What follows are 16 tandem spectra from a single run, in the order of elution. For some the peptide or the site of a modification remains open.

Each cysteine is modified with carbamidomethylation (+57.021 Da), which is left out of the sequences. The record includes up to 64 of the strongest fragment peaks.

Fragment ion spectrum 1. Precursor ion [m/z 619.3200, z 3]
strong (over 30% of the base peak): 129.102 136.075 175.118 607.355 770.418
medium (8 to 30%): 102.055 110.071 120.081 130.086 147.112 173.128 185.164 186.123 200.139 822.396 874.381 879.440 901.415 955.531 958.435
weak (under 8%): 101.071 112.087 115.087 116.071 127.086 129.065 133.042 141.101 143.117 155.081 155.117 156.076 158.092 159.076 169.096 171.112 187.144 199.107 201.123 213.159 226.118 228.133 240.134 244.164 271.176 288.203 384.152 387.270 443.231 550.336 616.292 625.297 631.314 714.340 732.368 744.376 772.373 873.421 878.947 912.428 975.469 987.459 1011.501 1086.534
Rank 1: VLCRNEEGKYGYVLR
P(correct): 0.99
Alternatives: n/a
Calculated monoisotopic mass: 1854.9411 Da
Fragment assignments:
175.118,y1
288.203,y2
387.270,y3
550.336,y4
607.355,y5
770.418,y6
955.531,y8
822.396,y13 2+
878.947,y14 2+
213.159,b2
772.373,b6
901.415,b7
958.435,b8
1086.534,b9
625.297,b10 2+
158.092,y1-NH3
271.176,y2-NH3
616.292,b10-H2O 2+
185.164,a2
744.376,a6
873.421,a7
186.123,internal GK
384.152,internal YGY
102.055,E immonium
112.087,R-NH3 immonium
133.042,C(cam) immonium
136.075,Y immonium

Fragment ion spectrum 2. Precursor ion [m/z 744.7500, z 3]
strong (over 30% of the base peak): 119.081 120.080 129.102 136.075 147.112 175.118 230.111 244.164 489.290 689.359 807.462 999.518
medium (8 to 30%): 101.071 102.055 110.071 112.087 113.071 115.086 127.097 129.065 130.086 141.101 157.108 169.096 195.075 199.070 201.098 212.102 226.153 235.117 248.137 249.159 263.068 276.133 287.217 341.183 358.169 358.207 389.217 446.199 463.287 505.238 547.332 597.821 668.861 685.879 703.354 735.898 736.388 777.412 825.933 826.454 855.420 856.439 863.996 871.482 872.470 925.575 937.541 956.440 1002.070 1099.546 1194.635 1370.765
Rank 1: TQQFIPVKRPIPHPAYNPK with an M+1 precursor
P(correct): 0.90
Alternatives: n/a
Calculated monoisotopic mass: 2230.2375 Da
Fragment assignments:
147.112,y1
244.164,y2
358.207,y3
689.359,y6
807.462,y14 2+
863.996,y15 2+
937.541,y16 2+
230.111,b2
358.169,b3
505.238,b4
129.102,y1-H2O
130.086,y1-NH3
226.153,y2-H2O
341.183,y3-NH3
212.102,b2-H2O
389.217,internal QFI
446.199,internal PAYN
101.071,Q immonium
110.071,H immonium
112.087,R-NH3 immonium
120.080,F immonium
136.075,Y immonium

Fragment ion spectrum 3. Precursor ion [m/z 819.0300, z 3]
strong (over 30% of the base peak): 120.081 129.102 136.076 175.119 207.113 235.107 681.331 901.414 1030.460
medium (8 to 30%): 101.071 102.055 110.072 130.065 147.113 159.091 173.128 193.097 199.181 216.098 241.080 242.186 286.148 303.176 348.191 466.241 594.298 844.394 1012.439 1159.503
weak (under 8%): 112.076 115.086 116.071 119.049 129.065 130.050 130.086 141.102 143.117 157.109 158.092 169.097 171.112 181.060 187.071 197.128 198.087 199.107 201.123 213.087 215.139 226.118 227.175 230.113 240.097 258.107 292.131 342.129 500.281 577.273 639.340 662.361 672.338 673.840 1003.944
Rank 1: SFIKWCNSGSQEEGYSQYQR with an M+1 precursor
P(correct): 0.80
Alternatives: SFIKWCN[+0.9840]SGSQEEGYSQYQR [0.05]
Fragment assignments, assuming the first:
175.119,y1
303.176,y2
466.241,y3
594.298,y4
681.331,y5
844.394,y6
901.414,y7
1030.460,y8
1159.503,y9
235.107,b2
348.191,b3
662.361,b5
157.109,y1-H2O
158.092,y1-NH3
286.148,y2-NH3
577.273,y4-NH3
1012.439,y8-H2O
207.113,a2
187.071,internal EG
198.087,internal SQ-H2O
216.098,internal SQ
230.113,internal QE-CO
240.097,internal QE-H2O
242.186,internal IK
258.107,internal QE
292.131,internal QY
101.071,Q immonium
102.055,E immonium
120.081,F immonium
136.076,Y immonium
159.091,W immonium

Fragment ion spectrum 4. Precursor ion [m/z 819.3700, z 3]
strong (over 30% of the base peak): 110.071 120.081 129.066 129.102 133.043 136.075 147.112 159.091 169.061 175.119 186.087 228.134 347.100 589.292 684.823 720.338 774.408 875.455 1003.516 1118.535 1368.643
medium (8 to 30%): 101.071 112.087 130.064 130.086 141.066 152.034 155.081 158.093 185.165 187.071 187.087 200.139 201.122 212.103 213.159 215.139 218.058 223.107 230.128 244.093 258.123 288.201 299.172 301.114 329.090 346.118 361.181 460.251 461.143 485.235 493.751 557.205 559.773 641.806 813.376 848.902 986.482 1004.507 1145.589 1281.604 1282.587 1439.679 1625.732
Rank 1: GQCGENLAWASYDQTGKEVADR with an M+1 precursor
P(correct): 0.85
Alternatives: n/a
Calculated monoisotopic mass: 2454.0870 Da
Fragment assignments:
175.119,y1
361.181,y3
460.251,y4
589.292,y5
774.408,y7
875.455,y8
1003.516,y9
1118.535,y10
559.773,y10 2+
1281.604,y11
1368.643,y12
684.823,y12 2+
1439.679,y13
720.338,y13 2+
1625.732,y14
813.376,y14 2+
848.902,y15 2+
186.087,b2
346.118,b3
986.482,y9-NH3
493.751,y9-NH3 2+
169.061,b2-NH3
329.090,b3-NH3
158.093,a2
187.071,internal GE
200.139,internal NL-CO
218.058,internal CG
228.134,internal NL
230.128,internal AW-CO
244.093,internal EN
258.123,internal AW
299.172,internal NLA
301.114,internal GEN
347.100,internal CGE
461.143,internal CGEN
101.071,Q immonium
112.087,R-NH3 immonium
133.043,C(cam) immonium
136.075,Y immonium
159.091,W immonium

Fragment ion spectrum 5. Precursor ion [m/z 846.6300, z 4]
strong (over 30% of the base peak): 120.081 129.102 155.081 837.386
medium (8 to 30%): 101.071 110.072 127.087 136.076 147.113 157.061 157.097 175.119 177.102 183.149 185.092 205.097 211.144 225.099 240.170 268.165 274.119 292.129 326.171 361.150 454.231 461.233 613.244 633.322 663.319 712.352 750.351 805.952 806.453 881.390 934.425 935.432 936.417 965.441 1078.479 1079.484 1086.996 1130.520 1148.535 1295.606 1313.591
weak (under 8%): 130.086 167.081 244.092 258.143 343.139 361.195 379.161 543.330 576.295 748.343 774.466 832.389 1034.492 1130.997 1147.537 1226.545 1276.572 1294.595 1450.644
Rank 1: FGSSPLDQSGFSPSVQSHSHSFNQSSSSQWR with an M+1 precursor
P(correct): 0.45
Alternatives: FGSSPLDQ[+0.9840]SGFSPSVQSHSHSFNQSSSSQWR [0.25]; FGSSPLDQSGFSPSVQ[+0.9840]SHSHSFNQSSSSQWR [0.20]
Fragment assignments, assuming the first:
175.119,y1
361.195,y2
576.295,y4
663.319,y5
750.351,y6
837.386,y7
965.441,y8
1079.484,y9
1226.545,y10
1313.591,y11
1450.644,y12
881.390,y15 2+
1086.996,y19 2+
1130.520,y20 2+
205.097,b2
292.129,b3
379.161,b4
832.389,b8
936.417,b27 3+
1078.479,y19-NH3 2+
274.119,b3-H2O
361.150,b4-H2O
177.102,a2
157.097,internal SP-CO
167.081,internal SP-H2O
183.149,internal PL-CO
185.092,internal SP
211.144,internal PL
225.099,internal SH
244.092,internal DQ
326.171,internal PLD
454.231,internal PLDQ
101.071,Q immonium
110.072,H immonium
120.081,F immonium

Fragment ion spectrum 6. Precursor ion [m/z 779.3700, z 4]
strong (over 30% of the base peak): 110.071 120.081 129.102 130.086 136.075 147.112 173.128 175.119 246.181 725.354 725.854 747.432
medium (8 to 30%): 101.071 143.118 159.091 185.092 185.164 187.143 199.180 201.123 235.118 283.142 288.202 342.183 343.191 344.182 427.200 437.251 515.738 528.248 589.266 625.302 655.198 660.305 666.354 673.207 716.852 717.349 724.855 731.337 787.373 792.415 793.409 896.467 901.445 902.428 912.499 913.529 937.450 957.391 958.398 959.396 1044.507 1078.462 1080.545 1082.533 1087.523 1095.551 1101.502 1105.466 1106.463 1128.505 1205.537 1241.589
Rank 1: KGDGVLDSPDSGLPPSPSPSHWGLAAGGGGGER
P(correct): 0.90
Alternatives: n/a
Calculated monoisotopic mass: 3113.4803 Da
Fragment assignments:
175.119,y1
589.266,y7
660.305,y8
731.337,y9
901.445,y11
1087.523,y12
937.450,y20 2+
625.302,y20 3+
1128.505,b12
1241.589,b13
902.428,b19 2+
283.142,b3-H2O
110.071,H immonium
159.091,W immonium

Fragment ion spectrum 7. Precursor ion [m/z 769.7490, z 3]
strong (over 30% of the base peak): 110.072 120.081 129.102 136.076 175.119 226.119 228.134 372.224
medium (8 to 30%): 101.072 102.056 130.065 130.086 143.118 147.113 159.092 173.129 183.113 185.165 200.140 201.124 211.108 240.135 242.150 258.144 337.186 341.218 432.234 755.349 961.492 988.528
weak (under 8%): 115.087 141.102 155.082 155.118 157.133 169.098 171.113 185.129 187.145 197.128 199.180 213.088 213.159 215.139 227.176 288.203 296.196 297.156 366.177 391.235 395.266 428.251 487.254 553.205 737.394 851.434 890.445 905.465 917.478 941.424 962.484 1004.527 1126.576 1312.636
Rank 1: LNLVGEKLQWFQNHLDPQK
P(correct): 0.99
Alternatives: n/a
Calculated monoisotopic mass: 2306.2172 Da
Fragment assignments:
147.113,y1
372.224,y3
487.254,y4
737.394,y6
851.434,y7
1126.576,y9
1312.636,y10
228.134,b2
341.218,b3
129.102,y1-H2O
130.086,y1-NH3
258.144,y2-NH3
961.492,y8-H2O
211.108,b2-NH3
200.140,a2
185.165,internal LV-CO
213.088,internal DP
213.159,internal LV
226.119,internal PQ
242.150,internal LQ
366.177,internal HLD
428.251,internal GEKL
101.072,Q immonium
102.056,E immonium
110.072,H immonium
120.081,F immonium
159.092,W immonium

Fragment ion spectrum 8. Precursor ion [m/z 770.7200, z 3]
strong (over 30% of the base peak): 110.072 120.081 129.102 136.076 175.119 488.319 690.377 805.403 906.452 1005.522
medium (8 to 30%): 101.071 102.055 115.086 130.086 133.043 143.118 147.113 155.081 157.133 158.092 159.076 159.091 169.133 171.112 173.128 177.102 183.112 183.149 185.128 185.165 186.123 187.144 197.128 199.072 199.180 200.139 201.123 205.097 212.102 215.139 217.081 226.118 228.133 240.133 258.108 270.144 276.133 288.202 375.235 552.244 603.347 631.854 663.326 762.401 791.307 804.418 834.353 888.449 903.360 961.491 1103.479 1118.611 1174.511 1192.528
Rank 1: KDDASESTSLSALVTN[+0.9840]SDLSLR
P(correct): 0.90
Alternatives: n/a
Calculated monoisotopic mass: 2309.1234 Da
Fragment assignments:
175.119,y1
288.202,y2
375.235,y3
488.319,y4
603.347,y5
690.377,y6
805.403,y7
906.452,y8
1005.522,y9
1118.611,y10
834.353,b8
1192.528,b12
158.092,y1-NH3
888.449,y8-H2O
226.118,b2-H2O
903.360,b9-H2O
1103.479,b11-H2O
552.244,b11-H2O 2+
1174.511,b12-H2O
102.055,E immonium

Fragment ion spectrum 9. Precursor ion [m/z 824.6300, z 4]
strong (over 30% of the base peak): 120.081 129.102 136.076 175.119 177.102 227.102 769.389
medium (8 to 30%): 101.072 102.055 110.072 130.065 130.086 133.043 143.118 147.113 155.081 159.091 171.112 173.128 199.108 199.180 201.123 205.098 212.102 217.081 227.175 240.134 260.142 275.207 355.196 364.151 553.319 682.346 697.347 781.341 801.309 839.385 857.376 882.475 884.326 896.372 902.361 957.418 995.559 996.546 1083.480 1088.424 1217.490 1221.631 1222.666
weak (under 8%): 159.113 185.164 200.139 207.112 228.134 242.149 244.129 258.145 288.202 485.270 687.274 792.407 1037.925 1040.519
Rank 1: GFSEEHNTWEPEKN[+0.9840]LDCPELISEFMKK
P(correct): 0.75
Alternatives: GFSEEHNTWEPEKNLDCPELISEFMKK with an M+1 precursor [0.25]
The 1 Da shift has two readings: isotope or deamidation.
Fragment assignments, assuming the first:
147.113,y1
275.207,y2
553.319,y4
682.346,y5
769.389,y6
882.475,y7
995.559,y8
1221.631,y10
205.098,b2
687.274,b6
801.309,b7
902.361,b8
1088.424,b9
1217.490,b10
1037.925,b17 2+
129.102,y1-H2O
130.086,y1-NH3
177.102,a2
173.128,internal IS-CO
199.108,internal EP-CO
199.180,internal LI-CO
201.123,internal IS
217.081,internal SE
227.102,internal EP
227.175,internal LI
240.134,internal EK-H2O
244.129,internal KN[+0.9840]
258.145,internal EK
260.142,internal MK
355.196,internal PEK
364.151,internal FSE
102.055,E immonium
110.072,H immonium
120.081,F immonium
133.043,C(cam) immonium
159.091,W immonium

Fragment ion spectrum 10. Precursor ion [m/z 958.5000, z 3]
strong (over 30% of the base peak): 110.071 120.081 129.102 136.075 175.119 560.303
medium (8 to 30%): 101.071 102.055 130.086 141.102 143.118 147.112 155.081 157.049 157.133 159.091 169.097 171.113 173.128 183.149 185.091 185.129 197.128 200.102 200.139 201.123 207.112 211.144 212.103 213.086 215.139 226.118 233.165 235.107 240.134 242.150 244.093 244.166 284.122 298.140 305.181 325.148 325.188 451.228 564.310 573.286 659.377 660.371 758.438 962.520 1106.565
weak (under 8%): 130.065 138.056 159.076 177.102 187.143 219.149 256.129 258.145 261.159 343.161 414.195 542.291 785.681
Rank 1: AQKGAAFLSITTIYAETGSGFVVPSASAK with an M+1 precursor
P(correct): 0.65
Alternatives: AQ[+0.9840]KGAAFLSITTIYAETGSGFVVPSASAK [0.25]
The 1 Da shift has two readings: isotope or deamidation.
Fragment assignments, assuming the first:
147.112,y1
305.181,y3
560.303,y6
758.438,y8
962.520,y10
200.102,b2
129.102,y1-H2O
130.086,y1-NH3
200.139,y2-H2O
201.123,y2-NH3
542.291,y6-H2O
256.129,internal PSA
343.161,internal PSAS
414.195,internal PSASA
101.071,Q immonium
102.055,E immonium
120.081,F immonium
136.075,Y immonium

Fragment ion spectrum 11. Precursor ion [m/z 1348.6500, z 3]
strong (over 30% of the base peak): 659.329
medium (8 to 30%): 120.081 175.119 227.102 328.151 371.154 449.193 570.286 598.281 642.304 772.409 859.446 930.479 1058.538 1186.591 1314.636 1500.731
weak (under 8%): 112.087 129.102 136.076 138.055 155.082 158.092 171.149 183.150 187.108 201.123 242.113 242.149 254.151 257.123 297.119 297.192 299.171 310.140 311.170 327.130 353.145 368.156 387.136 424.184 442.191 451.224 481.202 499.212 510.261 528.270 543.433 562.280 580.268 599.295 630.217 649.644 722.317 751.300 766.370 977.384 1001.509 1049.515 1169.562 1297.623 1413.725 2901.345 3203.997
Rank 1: VTPETPCENEFAEGSALLPGSEAGVSVQQGAASLPLGGCR with an M+1 precursor
P(correct): 0.85
Alternatives: n/a
Calculated monoisotopic mass: 4041.9048 Da
Fragment assignments:
175.119,y1
449.193,y4
562.280,y5
659.329,y6
772.409,y7
859.446,y8
930.479,y9
1001.509,y10
1058.538,y11
1186.591,y12
1314.636,y13
1413.725,y14
1500.731,y15
1049.515,y22 2+
201.123,b2
528.270,b5
158.092,y1-NH3
642.304,y6-NH3
1169.562,y12-NH3
1297.623,y13-NH3
510.261,b5-H2O
155.082,internal PG
187.108,internal VS
227.102,internal PE
242.113,internal PGS
257.123,internal QQ
310.140,internal TPE-H2O
328.151,internal TPE
371.154,internal PGSE
442.191,internal PGSEA
499.212,internal PGSEAG
630.217,internal PCENE
112.087,R-NH3 immonium
120.081,F immonium

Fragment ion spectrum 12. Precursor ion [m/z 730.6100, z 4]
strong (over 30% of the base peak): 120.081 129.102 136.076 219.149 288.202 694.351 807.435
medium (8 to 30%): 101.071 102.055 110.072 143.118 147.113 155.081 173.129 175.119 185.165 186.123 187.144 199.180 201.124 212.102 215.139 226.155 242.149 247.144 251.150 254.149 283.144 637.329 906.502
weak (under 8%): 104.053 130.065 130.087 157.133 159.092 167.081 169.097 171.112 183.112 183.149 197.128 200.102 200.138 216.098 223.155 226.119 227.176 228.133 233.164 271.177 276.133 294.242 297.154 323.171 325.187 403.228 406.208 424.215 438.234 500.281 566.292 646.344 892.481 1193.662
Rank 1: FVMTAASCFQSQNPGVSTVVLGAYDLR with an M+1 precursor
P(correct): 0.85
Alternatives: n/a
Calculated monoisotopic mass: 2917.4102 Da
Fragment assignments:
175.119,y1
288.202,y2
403.228,y3
566.292,y4
637.329,y5
694.351,y6
807.435,y7
906.502,y8
247.144,b2
271.177,y2-NH3
219.149,a2
143.118,internal LG-CO
155.081,internal PG
171.112,internal LG
173.129,internal TV-CO
183.112,internal TV-H2O
201.124,internal TV
212.102,internal NP
216.098,internal QS
242.149,internal LGA
254.149,internal PGV
276.133,internal FQ
101.071,Q immonium
104.053,M immonium
120.081,F immonium
136.076,Y immonium

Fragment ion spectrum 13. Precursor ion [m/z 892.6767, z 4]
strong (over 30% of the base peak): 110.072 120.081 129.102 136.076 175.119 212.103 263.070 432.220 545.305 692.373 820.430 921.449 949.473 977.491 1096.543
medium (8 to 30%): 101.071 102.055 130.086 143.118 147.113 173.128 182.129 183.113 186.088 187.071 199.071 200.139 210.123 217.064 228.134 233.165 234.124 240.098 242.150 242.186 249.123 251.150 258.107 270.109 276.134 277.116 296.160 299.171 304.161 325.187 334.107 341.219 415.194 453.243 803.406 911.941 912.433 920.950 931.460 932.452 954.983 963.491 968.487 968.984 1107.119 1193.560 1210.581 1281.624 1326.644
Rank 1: QVLKFTLDCTHPVEDGIM[+15.9949]DAANFEQFLQER
P(correct): 0.90
Alternatives: n/a
Calculated monoisotopic mass: 3566.6810 Da
Fragment assignments:
175.119,y1
304.161,y2
432.220,y3
545.305,y4
692.373,y5
820.430,y6
949.473,y7
1096.543,y8
1210.581,y9
1281.624,y10
228.134,b2
341.219,b3
920.950,b16 2+
977.491,b17 2+
415.194,y3-NH3
803.406,y6-NH3
931.460,y7-H2O
932.452,y7-NH3
1193.560,y9-NH3
210.123,b2-H2O
1326.644,b11-NH3
911.941,b16-H2O 2+
912.433,b16-NH3 2+
968.487,b17-H2O 2+
968.984,b17-NH3 2+
101.071,a1
200.139,a2
186.088,internal AN
187.071,internal DA
240.098,internal EQ-H2O
242.150,internal LQ
242.186,internal LK
249.123,internal FT
258.107,internal EQ
263.070,internal M[+15.9949]D
276.134,internal QF
277.116,internal FE
334.107,internal M[+15.9949]DA
102.055,E immonium
110.072,H immonium
120.081,F immonium
921.449,b16 2+ isotope

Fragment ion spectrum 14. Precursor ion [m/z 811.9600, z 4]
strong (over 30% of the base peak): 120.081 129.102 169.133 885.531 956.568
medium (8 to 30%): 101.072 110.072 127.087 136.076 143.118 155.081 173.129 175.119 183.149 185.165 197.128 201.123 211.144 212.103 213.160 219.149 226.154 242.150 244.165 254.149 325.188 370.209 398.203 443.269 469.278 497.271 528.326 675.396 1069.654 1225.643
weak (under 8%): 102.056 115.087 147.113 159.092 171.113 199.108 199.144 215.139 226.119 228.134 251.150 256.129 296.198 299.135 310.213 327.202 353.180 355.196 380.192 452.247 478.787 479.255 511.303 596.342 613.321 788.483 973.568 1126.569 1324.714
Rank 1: SGGPVVVLVQLEREEEVTGPVIAPLFPQKR with an M+1 precursor
P(correct): 0.90
Alternatives: n/a
Calculated monoisotopic mass: 3242.8027 Da
Fragment assignments:
175.119,y1
528.326,y4
675.396,y5
788.483,y6
885.531,y7
443.269,y7 2+
956.568,y8
478.787,y8 2+
1069.654,y9
299.135,b4
398.203,b5
497.271,b6
596.342,b7
511.303,y4-NH3
380.192,b5-H2O
370.209,a5
469.278,a6
127.087,internal GP-CO
155.081,internal GP
169.133,internal PV-CO
173.129,internal VT-CO
183.149,internal PL-CO
185.165,internal VL-CO
197.128,internal PV
199.144,internal VV
201.123,internal VT
211.144,internal PL
212.103,internal GGP
213.160,internal VL
226.119,internal PQ
228.134,internal VQ
242.150,internal QL
254.149,internal GPV
256.129,internal TGP
296.198,internal PVV
310.213,internal PVI
355.196,internal VTGP
101.072,Q immonium
102.056,E immonium
120.081,F immonium

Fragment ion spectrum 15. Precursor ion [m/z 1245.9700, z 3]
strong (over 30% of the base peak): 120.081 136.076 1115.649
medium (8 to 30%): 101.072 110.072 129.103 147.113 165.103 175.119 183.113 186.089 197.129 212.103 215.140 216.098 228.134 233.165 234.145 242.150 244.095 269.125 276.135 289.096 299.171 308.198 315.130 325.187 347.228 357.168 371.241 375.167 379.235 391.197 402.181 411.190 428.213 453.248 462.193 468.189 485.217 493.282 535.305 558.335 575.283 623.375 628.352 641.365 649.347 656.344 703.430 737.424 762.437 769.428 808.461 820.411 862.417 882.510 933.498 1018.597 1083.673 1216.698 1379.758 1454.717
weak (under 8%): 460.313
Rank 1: VGAGLHNLGNTCFLNATIQCLTYTPPLANYLLSK with an M+1 precursor
P(correct): 0.55
Alternatives: VGAGLHNLGNTCFLNATIQ[+0.9840]CLTYTPPLANYLLSK [0.25]; VGAGLHNLGNTCFLN[+0.9840]ATIQCLTYTPPLANYLLSK [0.05]
Fragment assignments, assuming the first:
147.113,y1
234.145,y2
347.228,y3
460.313,y4
623.375,y5
737.424,y6
808.461,y7
1018.597,y9
1115.649,y10
558.335,y10 2+
1216.698,y11
1379.758,y12
228.134,b3
535.305,b6
649.347,b7
762.437,b8
933.498,b10
1454.717,b14
820.411,b16 2+
862.417,b17-NH3 2+
129.103,a2
186.089,internal NA
197.129,internal TI-H2O
215.140,internal TI
216.098,internal NT
242.150,internal IQ
289.096,internal QC
299.171,internal LNA
308.198,internal PPL
379.235,internal PPLA
391.197,internal NYL
402.181,internal IQC
493.282,internal PPLAN
656.344,internal PPLANY
101.072,Q immonium
110.072,H immonium
120.081,F immonium
136.076,Y immonium

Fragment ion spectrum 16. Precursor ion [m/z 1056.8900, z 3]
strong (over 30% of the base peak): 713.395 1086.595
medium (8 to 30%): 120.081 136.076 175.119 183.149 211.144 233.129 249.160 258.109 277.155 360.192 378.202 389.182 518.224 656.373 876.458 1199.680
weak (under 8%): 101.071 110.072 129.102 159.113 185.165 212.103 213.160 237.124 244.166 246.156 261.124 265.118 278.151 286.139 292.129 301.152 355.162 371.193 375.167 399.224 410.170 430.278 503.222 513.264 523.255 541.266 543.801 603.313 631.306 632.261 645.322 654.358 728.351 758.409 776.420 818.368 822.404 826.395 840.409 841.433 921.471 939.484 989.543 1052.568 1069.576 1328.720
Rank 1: IYTYIGEVLVSVN[+0.9840]PYQELPLYGPEAIAR
P(correct): 0.60
Alternatives: IYTYIGEVLVSVNPYQ[+0.9840]ELPLYGPEAIAR [0.25]; IYTYIGEVLVSVNPYQELPLYGPEAIAR with an M+1 precursor [0.10]
Fragment assignments, assuming the first:
175.119,y1
246.156,y2
430.278,y4
656.373,y6
713.395,y7
876.458,y8
989.543,y9
1086.595,y10
543.801,y10 2+
1199.680,y11
1328.720,y12
277.155,b2
378.202,b3
541.266,b4
840.409,b7
939.484,b8
1052.568,b9
1069.576,y10-NH3
360.192,b3-H2O
523.255,b4-H2O
822.404,b7-H2O
921.471,b8-H2O
249.160,a2
183.149,internal LP-CO
185.165,internal VL-CO
211.144,internal LP
213.160,internal VL
233.129,internal PY-CO
237.124,internal YT-CO
258.109,internal QE
261.124,internal PY
265.118,internal YT
286.139,internal GEV
292.129,internal YQ
355.162,internal GPEA
371.193,internal QEL
389.182,internal PYQ
399.224,internal IGEV
518.224,internal PYQE
631.306,internal PYQEL
101.071,Q immonium
136.076,Y immonium

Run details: The biological material was derived from Homo sapiens. Nuclear protein extracts of untreated PBMCs, split into four fractions, digested and analysed by LC-MS/MS on a Q Exactive high-resolution mass spectrometer. Sample details: material: peripheral blood mononuclear cells; treatment: untreated control; extract: nuclear proteins; method: Q Exactive LC-MS/MS. The protease used was trypsin. The technique used to fragment the peptides was HCD.